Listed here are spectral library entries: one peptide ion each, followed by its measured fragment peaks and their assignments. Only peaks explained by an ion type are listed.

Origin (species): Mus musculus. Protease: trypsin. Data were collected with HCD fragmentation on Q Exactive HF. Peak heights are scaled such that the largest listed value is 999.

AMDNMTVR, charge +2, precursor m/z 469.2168
112.087 34 imm R-NH3
158.093 110 y1-NH3
173.129 93 int(TV-CO)
175.090 713 a2
175.119 579 y1
201.124 97 int(TV)
203.085 136 b2
219.080 29 int(MD-CO)
230.077 148 int(DN)
246.091 42 int(NM)
247.075 80 int(MD)
257.161 90 y2-NH3
274.188 140 y2
318.112 31 b3
357.225 81 y3-H2O
358.209 94 y3-NH3
361.118 87 int(MDN)
375.235 284 y3
462.166 44 int(DNMT)
489.250 37 y4-NH3
506.276 276 y4
603.292 83 y5-NH3
620.320 619 y5
717.336 68 y6-H2O
718.320 144 y6-NH3
735.347 999 y6
866.387 88 y7
Conf.: 0.99

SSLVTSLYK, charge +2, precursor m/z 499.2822
129.102 999 y1-H2O
130.086 190 y1-NH3
136.076 490 imm Y
147.077 112 a2
147.113 206 y1
157.061 46 b2-H2O
175.071 47 b2
270.145 155 b3-H2O
310.176 139 y2
423.260 42 y3
510.293 48 y4
611.341 173 y5
710.407 113 y6
823.490 56 y7
Conf.: 0.99

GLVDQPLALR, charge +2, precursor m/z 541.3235
143.118 603 a2
157.134 50 int(LA-CO)
158.093 59 y1-NH3
171.113 239 b2
175.119 345 y1
183.150 79 int(PL-CO)
185.129 45 int(LA)
187.108 55 int(VD-CO)
211.144 83 int(PL)
215.103 93 int(VD)
226.119 49 int(QP)
244.093 93 int(DQ)
270.182 60 b3
271.177 35 y2-NH3
282.182 123 int(PLA)
288.203 89 y2
342.214 39 y3-NH3
359.241 134 y3
472.325 85 y4
552.351 85 y5-NH3
569.378 999 y5
680.409 194 y6-NH3
697.437 470 y6
812.463 496 y7
911.533 165 y8
Conf.: 0.99

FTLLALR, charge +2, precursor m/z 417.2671
112.087 15 imm R-NH3
120.081 999 imm F
157.109 10 y1-H2O
157.134 62 int(LA-CO)
158.093 76 y1-NH3
175.119 269 y1
185.129 66 int(LA)
187.144 109 int(TL-CO)
197.129 27 int(TL-H2O)
199.181 64 int(LL-CO)
215.139 49 int(TL)
221.129 255 a2
227.176 75 int(LL)
231.113 166 b2-H2O
249.124 74 b2
271.177 111 y2-NH3
288.203 60 y2
298.213 68 int(LLA)
328.223 23 int(TLL)
342.214 94 y3-NH3
344.197 38 b3-H2O
359.240 235 y3
399.261 15 int(TLLA)
455.298 34 y4-NH3
472.325 430 y4
568.382 24 y5-NH3
585.409 618 y5
668.446 22 y6-H2O
686.457 247 y6
Conf.: 0.99